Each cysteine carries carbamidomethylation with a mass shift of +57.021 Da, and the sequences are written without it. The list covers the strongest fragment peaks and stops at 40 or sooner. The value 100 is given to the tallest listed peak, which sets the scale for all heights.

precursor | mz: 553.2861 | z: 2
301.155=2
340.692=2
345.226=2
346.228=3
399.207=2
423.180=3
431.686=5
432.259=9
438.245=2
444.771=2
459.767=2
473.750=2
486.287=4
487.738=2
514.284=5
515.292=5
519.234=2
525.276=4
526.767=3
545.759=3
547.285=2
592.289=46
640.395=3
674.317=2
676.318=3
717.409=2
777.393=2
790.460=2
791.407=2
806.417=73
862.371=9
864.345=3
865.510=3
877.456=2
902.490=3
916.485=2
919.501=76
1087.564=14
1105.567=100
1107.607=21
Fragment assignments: y3 (345.226), y4 (432.259), y5 (592.289), y6 (806.417), y7 (919.501), b4 (514.284), b5 (674.317), y7-NH3 (902.490), p (1105.567)
Top candidate: GEIK[+86.0368]CSGIR 90%
PTMs: hydroxyisobutyrylation on K4; Chemical formula: C45H80N14O16S; Calculated mass: 1104.5597 Da; Precursor error: -1.9 ppm; Share of listed intensity explained: 73%; Bonds covered: 5 of 8; Source protein: Hematopoietic progenitor cell antigen CD34 (Cd34, Q64314); Residues: 170-178; Neutral mass: 1104.558 Da

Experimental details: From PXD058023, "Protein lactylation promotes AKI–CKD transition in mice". The sample originates from Mus musculus. Enzymatic digestion was performed using trypsin. Instrument = timsTOF Pro. Charge deconvolution was applied to those fragments whose charge was readable.